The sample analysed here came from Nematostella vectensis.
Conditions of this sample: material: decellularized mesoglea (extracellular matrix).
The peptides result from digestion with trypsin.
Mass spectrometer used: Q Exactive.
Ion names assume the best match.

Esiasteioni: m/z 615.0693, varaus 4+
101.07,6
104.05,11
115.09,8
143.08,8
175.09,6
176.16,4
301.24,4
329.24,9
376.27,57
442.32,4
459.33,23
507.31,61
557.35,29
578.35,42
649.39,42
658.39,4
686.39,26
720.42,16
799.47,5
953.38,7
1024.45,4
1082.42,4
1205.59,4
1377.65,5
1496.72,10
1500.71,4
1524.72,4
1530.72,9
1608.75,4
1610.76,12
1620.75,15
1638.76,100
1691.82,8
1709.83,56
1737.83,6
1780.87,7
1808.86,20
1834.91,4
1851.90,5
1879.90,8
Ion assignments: none
Assignment: no peptide assigned
Precursor neutral mass: 2456.248 Da